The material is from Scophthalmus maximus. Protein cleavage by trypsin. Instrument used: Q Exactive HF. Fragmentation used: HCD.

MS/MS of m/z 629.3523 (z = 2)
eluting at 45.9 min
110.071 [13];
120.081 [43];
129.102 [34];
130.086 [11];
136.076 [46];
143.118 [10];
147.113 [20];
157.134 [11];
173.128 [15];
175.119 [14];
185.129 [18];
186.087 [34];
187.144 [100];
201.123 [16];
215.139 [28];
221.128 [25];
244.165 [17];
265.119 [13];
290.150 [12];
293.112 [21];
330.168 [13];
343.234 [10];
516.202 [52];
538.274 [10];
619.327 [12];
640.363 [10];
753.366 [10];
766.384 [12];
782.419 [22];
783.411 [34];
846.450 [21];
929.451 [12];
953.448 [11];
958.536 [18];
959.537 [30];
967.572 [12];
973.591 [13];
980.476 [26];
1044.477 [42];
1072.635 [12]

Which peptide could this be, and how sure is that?
GQILNLC(cam)QALK
Confidence in the match: very strong, 99%

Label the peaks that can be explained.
[(129.10, "y_1-H2O"), (130.09, "y_1-NH3"), (147.11, "y_1"), (186.09, "b_2"), (619.33, "y_5"), (846.45, "y_7"), (959.54, "y_8"), (1072.64, "y_9")]
Another precursor seems to contribute: TLDYDIMLM(ox)K, charge 2, m/z 629.81; its peaks: b_2 215.14, b_3 330.17, y_4 538.27, y_6 766.38, y_7 929.45, y_8 1044.48